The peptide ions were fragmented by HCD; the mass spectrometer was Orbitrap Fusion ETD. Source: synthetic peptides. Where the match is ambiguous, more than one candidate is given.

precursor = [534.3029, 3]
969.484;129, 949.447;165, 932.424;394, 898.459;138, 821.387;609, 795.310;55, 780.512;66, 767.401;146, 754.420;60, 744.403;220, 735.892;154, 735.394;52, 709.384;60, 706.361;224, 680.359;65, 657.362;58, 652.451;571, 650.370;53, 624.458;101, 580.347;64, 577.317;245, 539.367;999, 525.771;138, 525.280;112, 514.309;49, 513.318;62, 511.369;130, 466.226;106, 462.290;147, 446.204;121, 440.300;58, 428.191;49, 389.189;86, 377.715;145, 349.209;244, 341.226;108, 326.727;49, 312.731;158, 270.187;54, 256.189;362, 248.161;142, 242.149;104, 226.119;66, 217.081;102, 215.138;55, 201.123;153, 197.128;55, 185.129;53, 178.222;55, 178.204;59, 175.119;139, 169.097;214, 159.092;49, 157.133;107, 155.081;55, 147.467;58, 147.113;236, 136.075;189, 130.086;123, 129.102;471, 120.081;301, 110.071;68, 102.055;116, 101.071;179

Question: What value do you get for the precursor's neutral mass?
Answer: From (m/z − 1.00728) × 3 we get 1599.887 Da.

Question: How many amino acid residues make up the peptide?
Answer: Number of residues: 14.

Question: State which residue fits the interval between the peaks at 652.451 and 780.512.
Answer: Here the gap is 128.061, a match for glutamine (Q) with its residue mass of 128.059.

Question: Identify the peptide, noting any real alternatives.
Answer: IARVVLQDEDITTK
How sure: 99%
Not ruled out: none

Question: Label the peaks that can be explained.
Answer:
y1	147.113
y2	248.161
y3	349.209
y4	462.290
y5	577.317
y6	706.361
y7	821.387
y8	949.447
y13^2+	744.403
b2	185.129
b3	341.226
b4	440.300
b5	539.367
b5^2+	270.187
b6	652.451
b6^2+	326.727
b7	780.512
y1-H2O	129.102
y1-NH3	130.086
y8-NH3	932.424
y8-H2O^2+	466.226
y13-H2O^2+	735.394
y13-NH3^2+	735.892
a2	157.133
a5	511.369
a6	624.458
internal-IT-H2O	197.128
internal-IT	215.138
internal-LQ	242.149
Q immonium	101.071
E immonium	102.055

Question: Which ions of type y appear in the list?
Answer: y1, y2, y3, y4, y5, y6, y7, y8 and y13.

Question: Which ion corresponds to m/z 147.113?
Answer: What appears at m/z 147.113 is y1, namely the last residue (K), charge 1+.